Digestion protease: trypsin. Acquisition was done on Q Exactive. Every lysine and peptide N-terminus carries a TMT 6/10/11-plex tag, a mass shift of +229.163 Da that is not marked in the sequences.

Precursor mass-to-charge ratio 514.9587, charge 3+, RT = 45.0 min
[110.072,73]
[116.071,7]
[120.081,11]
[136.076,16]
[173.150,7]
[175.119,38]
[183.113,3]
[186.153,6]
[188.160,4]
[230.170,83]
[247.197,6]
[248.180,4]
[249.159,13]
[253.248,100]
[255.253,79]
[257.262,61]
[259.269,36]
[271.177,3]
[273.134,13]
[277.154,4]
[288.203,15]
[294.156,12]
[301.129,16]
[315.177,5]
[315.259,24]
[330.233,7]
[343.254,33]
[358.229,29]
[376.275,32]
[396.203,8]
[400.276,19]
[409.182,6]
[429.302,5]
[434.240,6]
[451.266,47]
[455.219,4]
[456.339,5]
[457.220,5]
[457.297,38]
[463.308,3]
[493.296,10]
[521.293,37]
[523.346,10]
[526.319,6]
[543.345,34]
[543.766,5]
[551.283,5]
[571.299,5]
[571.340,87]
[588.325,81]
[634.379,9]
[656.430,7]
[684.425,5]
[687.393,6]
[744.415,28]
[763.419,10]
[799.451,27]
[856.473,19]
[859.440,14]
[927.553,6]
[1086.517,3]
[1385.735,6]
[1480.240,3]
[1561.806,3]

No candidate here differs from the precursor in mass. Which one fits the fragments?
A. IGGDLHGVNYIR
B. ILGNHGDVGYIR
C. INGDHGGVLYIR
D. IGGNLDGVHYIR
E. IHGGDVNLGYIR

D

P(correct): 0.99
Ions assigned: 175.119 y(1) +R; 288.203 y(2) +I; 451.266 y(3) +Y; 588.325 y(4) +H; 687.393 y(5) +V; 744.415 y(6) +G; 859.440 y(7) +D; 343.254 b(1) +I; 400.276 b(2) +G; 457.297 b(3) +G; 571.340 b(4) +N; 684.425 b(5) +L; 799.451 b(6) +D; 856.473 b(7) +G; 271.177 y(2)-NH3; 434.240 y(3)-NH3; 571.299 y(4)-NH3; 315.259 a(1); 429.302 a(3); 543.345 a(4); 656.430 a(5); 249.159 int(YI-CO); 273.134 int(HY-CO); 277.154 int(YI); 294.156 int(GVH); 301.129 int(HY); 409.182 int(DGVH); 457.220 int(GVHY); 110.072 imm. H; 136.076 imm. Y; 230.170 intact tag